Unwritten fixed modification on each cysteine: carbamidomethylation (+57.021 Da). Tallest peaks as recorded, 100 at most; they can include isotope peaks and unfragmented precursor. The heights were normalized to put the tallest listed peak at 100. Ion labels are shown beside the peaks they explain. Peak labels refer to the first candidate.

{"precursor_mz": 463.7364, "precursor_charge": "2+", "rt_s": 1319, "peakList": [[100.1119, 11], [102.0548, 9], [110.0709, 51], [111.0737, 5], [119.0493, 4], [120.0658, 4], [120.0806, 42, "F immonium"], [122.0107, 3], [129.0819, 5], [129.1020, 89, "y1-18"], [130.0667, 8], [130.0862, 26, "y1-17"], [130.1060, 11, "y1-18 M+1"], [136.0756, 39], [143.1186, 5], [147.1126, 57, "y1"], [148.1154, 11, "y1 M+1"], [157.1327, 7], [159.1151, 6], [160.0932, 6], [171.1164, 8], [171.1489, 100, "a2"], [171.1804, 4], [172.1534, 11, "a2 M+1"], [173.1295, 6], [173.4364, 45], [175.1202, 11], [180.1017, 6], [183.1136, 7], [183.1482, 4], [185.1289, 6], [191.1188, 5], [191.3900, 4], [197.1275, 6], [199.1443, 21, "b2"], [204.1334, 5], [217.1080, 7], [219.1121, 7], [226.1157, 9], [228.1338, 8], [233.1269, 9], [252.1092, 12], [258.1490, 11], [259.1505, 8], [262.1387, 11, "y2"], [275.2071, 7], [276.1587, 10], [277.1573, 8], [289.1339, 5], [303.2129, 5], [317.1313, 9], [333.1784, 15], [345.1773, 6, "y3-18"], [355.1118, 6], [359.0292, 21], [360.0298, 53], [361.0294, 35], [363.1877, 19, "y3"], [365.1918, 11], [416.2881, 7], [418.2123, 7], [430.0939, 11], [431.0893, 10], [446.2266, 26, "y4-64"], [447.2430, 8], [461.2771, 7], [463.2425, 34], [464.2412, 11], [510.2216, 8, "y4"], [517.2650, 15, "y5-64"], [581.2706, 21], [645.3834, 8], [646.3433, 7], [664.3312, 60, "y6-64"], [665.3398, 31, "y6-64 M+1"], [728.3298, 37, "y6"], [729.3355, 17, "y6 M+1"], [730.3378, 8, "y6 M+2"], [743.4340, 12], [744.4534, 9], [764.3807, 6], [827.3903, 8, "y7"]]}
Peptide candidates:
- VVFAM[+15.9949]TDK [99%]
PTMs: oxidation on M5 | Error: +0.4 ppm | Cleavages seen: 6 of 7 | Protein match: Acyl-CoA dehydrogenase, C-terminal domain protein (bcd2, D5RDU9) | Position in protein: 169-176 | Taxon: Fusobacterium nucleatum | Neutral mass: 925.458 Da | Specificity: one end was not made by the enzyme | Residues whose order the peaks leave open: F3-A4

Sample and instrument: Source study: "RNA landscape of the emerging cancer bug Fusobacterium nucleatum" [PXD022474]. The analysed material came from Fusobacterium nucleatum subsp. nucleatum ATCC 23726. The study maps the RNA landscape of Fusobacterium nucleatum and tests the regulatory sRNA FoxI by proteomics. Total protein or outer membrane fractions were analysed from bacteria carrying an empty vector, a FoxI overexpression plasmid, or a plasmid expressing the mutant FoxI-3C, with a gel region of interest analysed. The peptides result from digestion with trypsin. The mass spectrometer used was Orbitrap Fusion, with HCD as the fragmentation method.